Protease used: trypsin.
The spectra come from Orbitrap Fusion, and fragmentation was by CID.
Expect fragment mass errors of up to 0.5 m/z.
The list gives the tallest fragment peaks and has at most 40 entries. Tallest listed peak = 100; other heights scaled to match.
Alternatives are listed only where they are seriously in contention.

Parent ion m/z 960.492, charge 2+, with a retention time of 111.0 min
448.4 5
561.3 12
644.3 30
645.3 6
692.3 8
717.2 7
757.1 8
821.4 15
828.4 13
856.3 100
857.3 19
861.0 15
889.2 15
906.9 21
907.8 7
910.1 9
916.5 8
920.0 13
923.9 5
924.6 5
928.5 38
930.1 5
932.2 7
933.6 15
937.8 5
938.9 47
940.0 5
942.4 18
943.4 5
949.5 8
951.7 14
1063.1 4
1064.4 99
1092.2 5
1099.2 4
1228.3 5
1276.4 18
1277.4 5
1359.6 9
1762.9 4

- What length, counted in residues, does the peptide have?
  Peptide length = 15 residues.

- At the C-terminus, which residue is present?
  Residue: arginine (R).

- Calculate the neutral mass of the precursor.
  A neutral mass of 1918.969 Da follows from (m/z − 1.00728) × 2.

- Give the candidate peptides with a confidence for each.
  1) (tmt)-SMLMEQDPDVAVTVR, 99%

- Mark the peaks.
  y8 856.3; b7 1064.4; y6 644.3; y8 M+1 857.3; b9 1276.4; b5 821.4; precursor-H2O^2 951.7; b3 561.3; y12 1359.6; b4 692.3; b6 949.5; b6-NH3 932.2; y6 M+1 645.3; b2 448.4; b9 M+1 1277.4

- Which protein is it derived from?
  Nucleolar complex protein 3 homolog (NOC3L, Q8WTT2), residues 241 to 255.